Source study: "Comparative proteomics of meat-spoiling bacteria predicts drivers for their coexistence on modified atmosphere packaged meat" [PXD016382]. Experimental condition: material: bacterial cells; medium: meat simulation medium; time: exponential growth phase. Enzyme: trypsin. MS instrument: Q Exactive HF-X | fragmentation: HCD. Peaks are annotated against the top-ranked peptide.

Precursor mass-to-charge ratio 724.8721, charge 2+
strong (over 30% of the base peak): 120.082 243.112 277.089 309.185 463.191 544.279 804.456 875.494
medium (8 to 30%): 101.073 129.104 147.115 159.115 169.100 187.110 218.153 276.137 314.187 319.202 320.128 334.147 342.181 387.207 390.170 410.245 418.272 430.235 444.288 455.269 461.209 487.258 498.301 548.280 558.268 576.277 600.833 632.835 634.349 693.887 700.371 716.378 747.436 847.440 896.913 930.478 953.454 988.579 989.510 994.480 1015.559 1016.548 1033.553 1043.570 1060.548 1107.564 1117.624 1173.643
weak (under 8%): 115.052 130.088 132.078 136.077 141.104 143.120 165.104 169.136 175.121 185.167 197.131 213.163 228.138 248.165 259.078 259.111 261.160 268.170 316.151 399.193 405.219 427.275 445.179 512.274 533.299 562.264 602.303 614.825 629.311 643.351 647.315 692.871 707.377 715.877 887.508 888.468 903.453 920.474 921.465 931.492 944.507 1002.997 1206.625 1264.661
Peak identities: 101.073 imm(Q), 115.052 b2, 120.082 imm(F), 129.104 y1-H2O, 130.088 y1-NH3, 147.115 y1, 218.153 y2, 243.112 b3, 314.187 a4, 316.151 y3-NH3, 342.181 b4, 427.275 a5, 430.235 y4, 455.269 b5, 487.258 y5, 544.279 y6, 602.303 b6, 643.351 y7, 692.871 prec-CH4SO++, 700.371 y8, 847.440 y9, 930.478 y10-CH4SO, 994.480 y10, 1043.570 y11-CH4SO, 1107.564 y11, 1206.625 y12
Putative peptide: GGQVLM[Oxidation]FGVGGPDAK, very strong, 99%
Theoretical neutral mass: 1447.7130 Da; Intensity explained: 31%; Cleavages seen: 12 of 14; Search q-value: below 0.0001; Neutral mass: 1447.730 Da